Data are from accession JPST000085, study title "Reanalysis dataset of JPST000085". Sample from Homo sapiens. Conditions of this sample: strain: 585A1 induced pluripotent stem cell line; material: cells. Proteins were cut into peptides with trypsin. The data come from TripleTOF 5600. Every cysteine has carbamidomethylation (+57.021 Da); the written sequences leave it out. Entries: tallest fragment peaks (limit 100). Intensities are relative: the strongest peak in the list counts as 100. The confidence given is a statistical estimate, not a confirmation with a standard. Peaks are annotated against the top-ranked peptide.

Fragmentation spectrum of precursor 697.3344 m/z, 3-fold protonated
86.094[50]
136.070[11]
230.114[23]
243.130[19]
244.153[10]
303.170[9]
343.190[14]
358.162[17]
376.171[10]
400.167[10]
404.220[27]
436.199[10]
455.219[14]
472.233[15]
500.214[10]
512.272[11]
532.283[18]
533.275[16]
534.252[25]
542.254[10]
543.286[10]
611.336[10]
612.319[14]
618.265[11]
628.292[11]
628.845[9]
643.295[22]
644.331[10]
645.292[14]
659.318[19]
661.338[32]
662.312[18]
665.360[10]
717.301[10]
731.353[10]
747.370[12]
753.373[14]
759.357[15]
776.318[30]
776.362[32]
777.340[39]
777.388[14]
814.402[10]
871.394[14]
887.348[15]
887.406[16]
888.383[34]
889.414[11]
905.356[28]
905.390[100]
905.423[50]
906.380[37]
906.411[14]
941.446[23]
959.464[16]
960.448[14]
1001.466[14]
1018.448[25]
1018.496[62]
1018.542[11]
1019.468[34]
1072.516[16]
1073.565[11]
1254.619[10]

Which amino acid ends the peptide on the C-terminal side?
Arginine, written R.

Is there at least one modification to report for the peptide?
No, none to report.

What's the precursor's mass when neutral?
Take the m/z, subtract 1.00728, multiply what remains by 3, and you get 2088.981 Da.

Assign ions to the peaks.
404.220: y3 +TQR
532.283: y4 +Q
661.338: y5 +E
776.362: y6 +D
905.390: y7 +E
1018.496: y8 +L
230.114: b2 +TQ
472.233: b4 +LE
759.357: b6 +WT
959.464: b8 +EA
1072.516: b9 +I
888.383: y7-NH3
1001.466: y8-NH3
455.219: b4-NH3
871.394: b7-NH3
941.446: b8-H2O
358.162: LED internal
86.094: L/I immonium

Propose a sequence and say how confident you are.
TQLEWTEAILEDEQTQR
Posterior probability: 0.99

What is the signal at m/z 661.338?
mz=661.338; ion=y5; description=the last 5 residues (EQTQR), charge 1+

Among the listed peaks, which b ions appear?
b2, b4, b6, b8 and b9.

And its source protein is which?
Ribosome-binding protein 1 (RRBP1, Q9P2E9), residues 1292 to 1308.